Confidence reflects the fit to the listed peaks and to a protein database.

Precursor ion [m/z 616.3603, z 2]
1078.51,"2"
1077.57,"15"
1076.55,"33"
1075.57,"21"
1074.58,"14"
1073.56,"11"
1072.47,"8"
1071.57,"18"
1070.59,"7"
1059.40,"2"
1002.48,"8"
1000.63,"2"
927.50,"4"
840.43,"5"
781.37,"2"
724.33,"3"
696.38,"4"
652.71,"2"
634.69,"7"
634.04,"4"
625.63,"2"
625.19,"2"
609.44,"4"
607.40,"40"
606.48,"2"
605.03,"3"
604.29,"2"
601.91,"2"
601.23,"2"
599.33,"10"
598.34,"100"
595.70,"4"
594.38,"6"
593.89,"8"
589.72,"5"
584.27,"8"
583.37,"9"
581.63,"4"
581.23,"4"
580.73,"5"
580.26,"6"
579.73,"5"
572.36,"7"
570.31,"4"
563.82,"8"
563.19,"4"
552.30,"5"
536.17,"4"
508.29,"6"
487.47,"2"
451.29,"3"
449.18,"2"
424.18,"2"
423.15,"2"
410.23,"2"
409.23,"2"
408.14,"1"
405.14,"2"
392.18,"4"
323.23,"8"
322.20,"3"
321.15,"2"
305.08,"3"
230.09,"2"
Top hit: (tmtpro)-SGSSTGK(tmtpro) (confidence 0.90)
Monoisotopic mass: 1230.7065 Da
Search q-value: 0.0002
Protein: Acetylornithine deacetylase/Succinyl-diaminopimelate desuccinylase-related deacylase (KY5_1509c, A0A291Q4V6)
Residues: 2-8
Measured neutral mass: 1230.706 Da
Stretches of unproven order: none
Interpreted peaks:
449.18	b2
451.29	y1
536.17	b3
607.40	prec-H2O++
609.44	y3
724.33	b5
781.37	b6
840.43	y6

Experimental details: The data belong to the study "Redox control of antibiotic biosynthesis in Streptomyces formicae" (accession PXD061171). The origin of the sample is Streptomyces formicae. Sample details: material: whole-cell biomass; medium: SFM agar; time: 5 days growth. Digestion enzyme: trypsin. Fragmentation: CID; instrument: Orbitrap Eclipse. Low-resolution MS/MS; allow 0.5 m/z on fragment masses.